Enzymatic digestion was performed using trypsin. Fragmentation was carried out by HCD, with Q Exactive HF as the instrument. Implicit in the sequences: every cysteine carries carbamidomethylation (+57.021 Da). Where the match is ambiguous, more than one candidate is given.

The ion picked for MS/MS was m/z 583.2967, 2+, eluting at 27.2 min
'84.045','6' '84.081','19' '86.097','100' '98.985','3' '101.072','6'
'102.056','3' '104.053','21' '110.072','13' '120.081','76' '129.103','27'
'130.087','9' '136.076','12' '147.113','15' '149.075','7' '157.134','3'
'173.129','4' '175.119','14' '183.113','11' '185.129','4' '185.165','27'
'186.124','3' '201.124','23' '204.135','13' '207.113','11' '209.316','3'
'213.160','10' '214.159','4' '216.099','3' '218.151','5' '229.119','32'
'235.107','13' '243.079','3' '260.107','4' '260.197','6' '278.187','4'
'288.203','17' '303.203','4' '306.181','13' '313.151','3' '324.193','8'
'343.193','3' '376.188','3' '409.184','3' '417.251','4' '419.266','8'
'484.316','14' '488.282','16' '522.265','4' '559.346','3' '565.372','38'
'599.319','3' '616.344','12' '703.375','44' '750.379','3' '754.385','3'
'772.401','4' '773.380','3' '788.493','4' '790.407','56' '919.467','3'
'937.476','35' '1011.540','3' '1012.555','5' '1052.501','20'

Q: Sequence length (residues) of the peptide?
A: 10 residues.

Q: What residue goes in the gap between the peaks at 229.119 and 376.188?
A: The interval measures 147.069 and matches phenylalanine (F), residue mass 147.068.

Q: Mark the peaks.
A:
175.12 → y1 +R
288.20 → y2 +L
417.25 → y3 +E
488.28 → y4 +A
616.34 → y5 +Q
703.38 → y6 +S
790.41 → y7 +S
937.48 → y8 +F
1052.50 → y9 +D
229.12 → b2 +LD
376.19 → b3 +F
599.32 → y5-NH3
772.40 → y7-H2O
773.38 → y7-NH3
919.47 → y8-H2O
201.12 → a2
207.11 → int(FS-CO)
216.10 → int(SQ)
235.11 → int(FS)
84.05 → immonium E-H2O
86.10 → immonium L/I
101.07 → immonium Q
102.06 → immonium E
120.08 → immonium F

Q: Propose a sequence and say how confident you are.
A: {"LDFSSQAELR": 0.99}

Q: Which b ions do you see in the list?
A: b2 and b3.